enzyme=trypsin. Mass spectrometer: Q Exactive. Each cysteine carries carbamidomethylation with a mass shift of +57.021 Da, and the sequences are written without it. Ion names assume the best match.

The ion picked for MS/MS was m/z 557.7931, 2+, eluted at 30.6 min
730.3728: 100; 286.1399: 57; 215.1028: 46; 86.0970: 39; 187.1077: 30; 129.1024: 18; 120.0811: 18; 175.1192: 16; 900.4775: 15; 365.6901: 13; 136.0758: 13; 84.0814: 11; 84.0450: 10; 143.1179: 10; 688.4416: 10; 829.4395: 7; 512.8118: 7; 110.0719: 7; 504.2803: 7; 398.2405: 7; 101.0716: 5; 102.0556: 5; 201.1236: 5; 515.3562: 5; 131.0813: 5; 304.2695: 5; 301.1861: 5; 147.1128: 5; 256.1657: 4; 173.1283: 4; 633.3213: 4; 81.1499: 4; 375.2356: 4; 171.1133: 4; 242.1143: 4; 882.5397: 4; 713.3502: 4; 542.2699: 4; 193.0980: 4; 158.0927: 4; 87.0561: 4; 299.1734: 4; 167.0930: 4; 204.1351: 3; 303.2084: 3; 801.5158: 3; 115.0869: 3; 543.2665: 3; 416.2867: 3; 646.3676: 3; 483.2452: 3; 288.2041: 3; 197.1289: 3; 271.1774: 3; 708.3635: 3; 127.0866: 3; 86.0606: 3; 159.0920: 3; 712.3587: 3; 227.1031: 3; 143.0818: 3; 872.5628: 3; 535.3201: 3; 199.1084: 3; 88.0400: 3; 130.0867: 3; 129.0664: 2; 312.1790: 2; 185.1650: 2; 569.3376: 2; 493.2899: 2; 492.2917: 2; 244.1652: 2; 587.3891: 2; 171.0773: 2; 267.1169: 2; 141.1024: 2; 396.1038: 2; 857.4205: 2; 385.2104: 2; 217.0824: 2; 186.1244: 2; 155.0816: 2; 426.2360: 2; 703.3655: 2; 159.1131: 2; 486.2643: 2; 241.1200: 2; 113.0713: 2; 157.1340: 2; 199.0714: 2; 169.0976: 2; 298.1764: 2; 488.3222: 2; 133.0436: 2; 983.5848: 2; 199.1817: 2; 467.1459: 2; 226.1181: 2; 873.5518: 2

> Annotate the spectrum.
84.0450: immonium E-H2O; 86.0970: immonium L/I; 88.0400: a1; 102.0556: immonium E; 143.1179: internal-VA-CO; 158.0927: y1-NH3; 171.1133: internal-VA; 173.1283: internal-SL-CO; 175.1192: y1; 187.1077: a2; 197.1289: internal-VP; 199.0714: internal-ES-H2O; 199.1084: internal-PE-CO; 201.1236: internal-SL; 215.1028: b2; 217.0824: internal-ES; 227.1031: internal-PE; 271.1774: y2-NH3; 286.1399: b3; 288.2041: y2; 365.6901: y6++; 375.2356: y3; 385.2104: b4; 486.2643: y4-H2O; 504.2803: y4; 633.3213: y5; 712.3587: y6-H2O; 713.3502: y6-NH3; 730.3728: y6; 829.4395: y7; 900.4775: y8

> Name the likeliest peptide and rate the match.
1. DVAVPEESLR (99%)

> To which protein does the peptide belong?
WD domain, G-beta repeat-containing protein (TGGT1_319570, S7UK59), residues 473 to 482.

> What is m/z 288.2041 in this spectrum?
The signal at m/z 288.2041 corresponds to y2, namely the last 2 residues (LR), charge 1+.

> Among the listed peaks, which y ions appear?
y1, y2, y3, y4, y5, y6, y7 and y8.

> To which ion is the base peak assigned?
Ion: y6. m/z: 730.3728. Corresponds to the last 6 residues (PEESLR), charge 1+.